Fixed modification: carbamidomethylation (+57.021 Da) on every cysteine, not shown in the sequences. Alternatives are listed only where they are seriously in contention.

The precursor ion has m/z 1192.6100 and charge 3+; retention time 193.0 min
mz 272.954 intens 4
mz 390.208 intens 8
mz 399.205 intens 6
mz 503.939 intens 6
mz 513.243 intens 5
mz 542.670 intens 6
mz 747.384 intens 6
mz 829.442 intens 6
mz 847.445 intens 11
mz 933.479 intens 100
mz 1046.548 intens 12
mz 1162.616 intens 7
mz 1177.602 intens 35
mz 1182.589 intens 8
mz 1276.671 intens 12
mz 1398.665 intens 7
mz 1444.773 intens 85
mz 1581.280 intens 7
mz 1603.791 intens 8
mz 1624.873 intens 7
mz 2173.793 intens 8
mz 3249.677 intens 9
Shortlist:
1) LNVFVTHGGLGSVTELSMMGTPAVMIPLFADQSR - 60%
Neutral mass: 3574.808 Da
Identified fragments:
390.208	y3
399.205	int. PAVM
747.384	b15-H2O 2+
847.445	b17-H2O 2+
933.479	y8
1046.548	y9
1177.602	y10
1276.671	y11
1444.773	y13
1624.873	b16

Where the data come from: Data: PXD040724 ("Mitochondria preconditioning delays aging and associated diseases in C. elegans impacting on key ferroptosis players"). The biological source of the sample is Caenorhabditis elegans. The study asks whether mild iron depletion, through frataxin silencing or the iron chelator bipyridine, protects C. elegans against hypoxia-, age- and proteotoxicity-induced neuromuscular decline, possibly by counteracting ferroptosis. Proteomics of worm lysates was used to examine the mechanism. Proteins were subjected to digestion with trypsin. Note that the instrument was Q Exactive.